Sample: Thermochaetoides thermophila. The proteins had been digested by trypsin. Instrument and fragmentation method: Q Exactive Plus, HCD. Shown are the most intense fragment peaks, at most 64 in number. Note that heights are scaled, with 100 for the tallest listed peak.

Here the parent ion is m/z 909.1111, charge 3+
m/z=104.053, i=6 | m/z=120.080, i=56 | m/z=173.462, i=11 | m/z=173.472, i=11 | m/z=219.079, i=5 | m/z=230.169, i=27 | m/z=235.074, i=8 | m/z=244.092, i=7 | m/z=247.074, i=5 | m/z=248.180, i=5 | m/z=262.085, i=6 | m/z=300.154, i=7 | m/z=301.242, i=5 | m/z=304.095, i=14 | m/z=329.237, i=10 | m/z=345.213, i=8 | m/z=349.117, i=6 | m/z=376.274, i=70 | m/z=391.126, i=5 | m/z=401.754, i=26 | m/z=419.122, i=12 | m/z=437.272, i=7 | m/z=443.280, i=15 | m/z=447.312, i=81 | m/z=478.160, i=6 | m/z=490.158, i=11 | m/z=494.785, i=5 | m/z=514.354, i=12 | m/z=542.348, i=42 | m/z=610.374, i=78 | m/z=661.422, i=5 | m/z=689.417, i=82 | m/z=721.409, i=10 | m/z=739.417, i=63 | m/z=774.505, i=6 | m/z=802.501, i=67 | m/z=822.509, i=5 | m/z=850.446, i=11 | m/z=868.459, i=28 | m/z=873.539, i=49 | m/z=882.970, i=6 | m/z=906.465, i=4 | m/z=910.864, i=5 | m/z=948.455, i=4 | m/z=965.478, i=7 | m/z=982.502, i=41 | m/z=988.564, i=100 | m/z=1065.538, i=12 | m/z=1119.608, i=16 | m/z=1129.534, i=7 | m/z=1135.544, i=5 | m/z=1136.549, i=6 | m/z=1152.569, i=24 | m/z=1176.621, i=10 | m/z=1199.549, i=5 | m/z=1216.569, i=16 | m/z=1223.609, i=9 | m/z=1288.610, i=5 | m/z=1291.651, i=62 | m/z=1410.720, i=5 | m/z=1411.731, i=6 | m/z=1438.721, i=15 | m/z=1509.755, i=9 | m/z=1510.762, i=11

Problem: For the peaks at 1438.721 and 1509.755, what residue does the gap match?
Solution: Observed difference: 71.034. Matching residue: alanine (A). Residue mass: 71.037.

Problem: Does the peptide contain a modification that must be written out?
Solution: Modified: yes (a TMT 6/10/11-plex tag on the N-terminus, oxidation on M14 and a TMT 6/10/11-plex tag on K20).

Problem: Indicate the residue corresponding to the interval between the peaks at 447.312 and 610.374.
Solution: A residue mass of 163.063, that of tyrosine (Y), matches the observed gap of 163.062.

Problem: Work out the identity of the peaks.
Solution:
104.053,immonium M
120.080,immonium F
219.079,DM-CO internal
230.169,cleaved tag
235.074,SM(ox) internal
244.092,NE internal
247.074,DM internal
262.085,M(ox)N internal
300.154,LAD internal
301.242,a1
304.095,DMG internal
329.237,b1
349.117,SM(ox)N internal
376.274,y1
391.126,M(ox)NE internal
419.122,DMGD internal
443.280,b2
447.312,y2
478.160,SM(ox)NE internal
514.354,a3
542.348,b3
610.374,y3
661.422,a4
689.417,b4
721.409,y4-H2O
739.417,y4
774.505,a5
802.501,b5
850.446,y5-H2O
868.459,y5
873.539,b6
965.478,y6-NH3
982.502,y6
988.564,b7
1065.538,y7-CH4SO
1119.608,b8
1129.534,y7
1152.569,y8-CH4SO
1176.621,b9
1199.549,y8-NH3
1216.569,y8
1223.609,y9-CH4SO
1291.651,b10
1410.720,a11
1411.731,a11 M+1
1438.721,b11
1509.755,b12
1510.762,b12 M+1

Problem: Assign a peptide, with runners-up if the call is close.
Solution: (tmt)-VNVFLADMGDFASM(ox)NEEYAK(tmt)
Confidence in the match: confident